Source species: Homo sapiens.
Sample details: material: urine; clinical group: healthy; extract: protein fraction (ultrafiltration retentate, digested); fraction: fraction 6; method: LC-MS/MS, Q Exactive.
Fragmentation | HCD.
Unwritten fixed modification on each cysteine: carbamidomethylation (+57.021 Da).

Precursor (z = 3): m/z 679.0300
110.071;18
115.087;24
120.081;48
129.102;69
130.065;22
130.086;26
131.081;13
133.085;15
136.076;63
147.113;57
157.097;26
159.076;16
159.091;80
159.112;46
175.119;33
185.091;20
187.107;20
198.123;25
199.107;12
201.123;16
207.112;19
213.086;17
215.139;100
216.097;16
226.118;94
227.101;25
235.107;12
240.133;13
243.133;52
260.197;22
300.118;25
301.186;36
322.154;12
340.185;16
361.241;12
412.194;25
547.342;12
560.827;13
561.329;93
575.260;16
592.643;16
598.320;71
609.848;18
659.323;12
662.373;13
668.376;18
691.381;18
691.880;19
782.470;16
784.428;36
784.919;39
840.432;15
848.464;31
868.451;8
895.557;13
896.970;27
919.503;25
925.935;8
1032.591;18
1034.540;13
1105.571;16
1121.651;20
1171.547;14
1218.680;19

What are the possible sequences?
1) LEPQWYSVLEKDSVTLK	99%

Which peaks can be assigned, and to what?
129.102 → y1-H2O
130.086 → y1-NH3
136.076 → imm(Y)
147.113 → y1
159.091 → imm(W)
215.139 → a2
243.133 → b2
260.197 → y2
340.185 → b3
361.241 → y3
412.194 → int(PQW)
547.342 → y5
575.260 → int(PQWY)
598.320 → y15^3+
609.848 → y11^2+
662.373 → y6
691.381 → y12^2+
691.880 → y12^2+ iso1
784.428 → y13^2+
848.464 → y14^2+
896.970 → y15^2+
919.503 → y8
1032.591 → y9
1218.680 → y11